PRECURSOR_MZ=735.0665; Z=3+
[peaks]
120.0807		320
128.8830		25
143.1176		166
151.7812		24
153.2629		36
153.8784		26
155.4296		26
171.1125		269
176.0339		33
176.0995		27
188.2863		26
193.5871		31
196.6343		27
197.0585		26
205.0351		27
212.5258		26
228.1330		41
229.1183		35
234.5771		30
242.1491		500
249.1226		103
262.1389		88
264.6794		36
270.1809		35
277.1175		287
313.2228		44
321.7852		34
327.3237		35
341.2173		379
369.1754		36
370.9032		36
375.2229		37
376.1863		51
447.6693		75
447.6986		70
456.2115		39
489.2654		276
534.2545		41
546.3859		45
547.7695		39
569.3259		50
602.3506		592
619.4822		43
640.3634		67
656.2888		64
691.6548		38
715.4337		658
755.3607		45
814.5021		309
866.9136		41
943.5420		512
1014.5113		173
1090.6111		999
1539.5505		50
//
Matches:
1) AVAVVEASADTVFEVLLNIDK [99%]
Modified residues: none | Calculated monoisotopic mass: 2202.1784 Da | Intensity explained: 84% | Bond coverage: 14 of 20 | Order taken from the database: A1-V2, V5-E6, S8-T11, D20-K21
Ions assigned: imm F at 120.0807, a2 at 143.1176, b2 at 171.1125, int(LN) at 228.1330, int(VE) at 229.1183, b3 at 242.1491, int(FE-CO) at 249.1226, y2 at 262.1389, int(VAV) at 270.1809, int(FE) at 277.1175, a4 at 313.2228, b4 at 341.2173, y3 at 375.2229, int(VFE) at 376.1863, y4 at 489.2654, b6 at 569.3259, y5 at 602.3506, b7 at 640.3634, y6 at 715.4337, y7 at 814.5021, y8 at 943.5420, b11 at 1014.5113, y9 at 1090.6111

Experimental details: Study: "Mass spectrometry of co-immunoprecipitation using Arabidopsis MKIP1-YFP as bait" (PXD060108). The sample was obtained from Arabidopsis thaliana. Conditions of this sample: strain: Col-0; extract: anti-YFP co-immunoprecipitate. Cleavage enzyme: trypsin. Mass spectrometer used: Q Exactive. Peaks come from MaxQuant's processed lists, in which most multiply charged fragments are given as 1+.